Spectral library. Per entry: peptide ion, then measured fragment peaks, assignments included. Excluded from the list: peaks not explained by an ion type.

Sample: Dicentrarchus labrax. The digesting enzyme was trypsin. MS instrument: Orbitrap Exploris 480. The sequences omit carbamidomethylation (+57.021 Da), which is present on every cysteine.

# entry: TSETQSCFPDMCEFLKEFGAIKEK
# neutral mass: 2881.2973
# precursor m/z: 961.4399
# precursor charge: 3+
mass | height | label
120.081 | 0.434 | imm(F)
129.102 | 1.000 | y1-18
147.112 | 0.357 | y1
161.092 | 0.248 | a2
171.077 | 0.392 | b2-18
189.086 | 0.344 | b2
258.145 | 0.145 | y2-18
300.118 | 0.455 | b3-18
318.131 | 0.230 | b3
401.164 | 0.209 | b4-18
404.250 | 0.313 | y3
419.179 | 0.140 | b4
792.462 | 0.152 | y7
865.424 | 0.136 | y14^2
971.475 | 0.859 | y16^2
1045.016 | 0.455 | y17^2
1049.605 | 0.219 | y9
1125.034 | 0.228 | y18^2
1168.543 | 0.461 | y19^2
1169.042 | 0.829 | y19^2 isotope
1283.097 | 0.139 | y21^2
1283.593 | 0.268 | y21^2 isotope
1941.928 | 0.203 | y16
Confidence in the match: 99%

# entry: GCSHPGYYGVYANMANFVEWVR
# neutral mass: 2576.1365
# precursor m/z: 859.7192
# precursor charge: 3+
mass | height | label
120.081 | 0.075 | imm(F)
136.076 | 1.000 | imm(Y)
175.119 | 0.276 | y1
186.087 | 0.098 | internal AN
207.113 | 0.085 | internal YA-28
218.097 | 0.044 | internal NM-28
235.108 | 0.083 | internal YA
246.091 | 0.052 | internal NM
274.187 | 0.096 | y2
317.128 | 0.083 | internal ANM
318.143 | 0.040 | internal PGY
349.151 | 0.117 | internal YAN
414.156 | 0.057 | a4
442.150 | 0.077 | b4
443.242 | 0.037 | y3-17
460.267 | 0.220 | y3
490.187 | 0.041 | b9^2
539.725 | 0.065 | b10^2
589.310 | 0.322 | y4
621.258 | 0.066 | b11^2
637.299 | 0.048 | internal PGYYGV
656.774 | 0.054 | b12^2
688.379 | 0.363 | y5
713.794 | 0.050 | b13^2
731.296 | 0.037 | a7
759.286 | 0.076 | b7
779.319 | 0.081 | b14^2
806.323 | 0.037 | b15-17^2
835.447 | 0.268 | y6
922.350 | 0.096 | b8
932.470 | 0.057 | y7-17
949.491 | 0.646 | y7
979.375 | 0.301 | b9
1003.506 | 0.075 | y8-17
1020.527 | 0.735 | y8
1050.442 | 0.124 | b19-18^2
1078.443 | 0.552 | b10
1151.567 | 0.230 | y9
1241.506 | 0.132 | b11
1248.578 | 0.078 | y10-17
1265.611 | 0.295 | y10
1312.540 | 0.107 | b12
1319.622 | 0.052 | y11-17
1336.646 | 0.119 | y11
1426.585 | 0.110 | b13
1499.704 | 0.070 | y12
Confidence in the match: 99%

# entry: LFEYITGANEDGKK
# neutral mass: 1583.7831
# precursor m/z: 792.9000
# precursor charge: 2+
mass | height | label
120.081 | 0.309 | imm(F)
129.102 | 0.427 | y1-18
130.086 | 0.190 | y1-17
136.076 | 0.277 | imm(Y)
147.113 | 0.423 | y1
233.165 | 0.646 | a2
261.160 | 0.552 | b2
390.202 | 0.459 | b3
440.180 | 0.140 | internal FEY
525.273 | 0.148 | a4
553.267 | 0.166 | b4
690.337 | 0.089 | y6
761.382 | 0.081 | y7
818.401 | 0.431 | y8
902.428 | 0.082 | y9-17
919.450 | 1.000 | y9
1032.533 | 0.424 | y10
1195.595 | 0.348 | y11
1306.619 | 0.075 | y12-18
1324.633 | 0.305 | y12
Confidence in the match: 99%